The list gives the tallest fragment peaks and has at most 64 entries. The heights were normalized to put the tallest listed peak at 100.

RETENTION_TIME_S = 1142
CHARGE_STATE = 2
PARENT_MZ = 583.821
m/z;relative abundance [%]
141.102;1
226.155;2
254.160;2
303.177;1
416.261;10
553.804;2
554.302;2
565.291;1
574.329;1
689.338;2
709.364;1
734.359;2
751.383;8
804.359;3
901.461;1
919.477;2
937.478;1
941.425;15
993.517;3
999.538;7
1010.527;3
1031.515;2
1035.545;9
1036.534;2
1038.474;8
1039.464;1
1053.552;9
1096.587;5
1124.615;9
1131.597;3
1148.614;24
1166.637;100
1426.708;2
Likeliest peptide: RPRPEDQRL, confident, 99%
Modified residues: none
Theoretical neutral mass: 1165.6316 Da
Explained intensity: 56%
Bonds covered: 4 of 8
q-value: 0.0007
Organism: Homo sapiens
Annotated peaks: 416.261 = y3, 1010.527 = y8, 254.160 = b2, 751.383 = b6, 1035.545 = b8, 993.517 = y8-NH3, 734.359 = b6-NH3, 1166.637 = prec

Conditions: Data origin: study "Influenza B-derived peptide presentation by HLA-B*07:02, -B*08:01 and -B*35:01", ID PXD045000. Taxon: Homo sapiens. Experimental condition: strain: C1R.B*07:02; material: B-lymphoblastoid cells; genotype: transfected with HLA-B*07:02; treatment: uninfected; extract: HLA class I peptides immunopurified with W6/32 antibody; fraction: pool 7. Data were acquired on peptides that had not been treated with a protease. The instrument used was Q Exactive.